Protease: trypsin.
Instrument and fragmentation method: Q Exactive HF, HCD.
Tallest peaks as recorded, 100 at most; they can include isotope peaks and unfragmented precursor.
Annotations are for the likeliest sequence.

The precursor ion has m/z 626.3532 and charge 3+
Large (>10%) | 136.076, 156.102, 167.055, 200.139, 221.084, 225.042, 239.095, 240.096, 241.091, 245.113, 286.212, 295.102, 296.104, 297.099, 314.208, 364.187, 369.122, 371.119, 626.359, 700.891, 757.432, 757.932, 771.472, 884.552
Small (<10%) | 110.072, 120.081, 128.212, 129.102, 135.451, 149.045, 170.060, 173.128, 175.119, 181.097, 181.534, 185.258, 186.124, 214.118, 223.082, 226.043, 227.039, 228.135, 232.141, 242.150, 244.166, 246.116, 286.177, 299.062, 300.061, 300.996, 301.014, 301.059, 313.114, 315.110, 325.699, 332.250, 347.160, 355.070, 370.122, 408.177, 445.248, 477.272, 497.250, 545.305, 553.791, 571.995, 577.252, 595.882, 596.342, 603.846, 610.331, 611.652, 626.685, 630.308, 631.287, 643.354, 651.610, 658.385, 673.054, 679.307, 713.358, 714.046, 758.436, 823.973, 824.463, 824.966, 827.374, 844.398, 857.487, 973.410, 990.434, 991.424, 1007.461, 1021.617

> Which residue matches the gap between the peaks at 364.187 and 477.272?
Gap 113.085: leucine or isoleucine (L/I), residue mass 113.084.

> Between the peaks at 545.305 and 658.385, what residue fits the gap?
The gap amounts to 113.080; the matching residue is leucine or isoleucine (L/I) at residue mass 113.084.

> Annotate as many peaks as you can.
y1 +R = 175.119, y2 +G = 232.141, y3^2+ +E = 181.097, y5 +LA = 545.305, y6 +L = 658.385, y7 +I = 771.472, y8 +I = 884.552, y9 +H = 1021.617, y13^2+ = 700.891, y14^2+ +L = 757.432, y15^2+ +K[Lactyl] = 857.487, y15^3+ = 571.995, b2 +YK[Lactyl] = 364.187, b3 +L = 477.272, b8^2+ = 497.250, b9^2+ +I = 553.791, b10^2+ +I = 610.331, b2-17 = 347.160, immonium H = 110.072, immonium Y = 136.076, y14^2+ M+1 = 757.932, y14^2+ M+2 = 758.436

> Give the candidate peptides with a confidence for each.
YK[Lactyl]LANGHHIILLAEGR 90%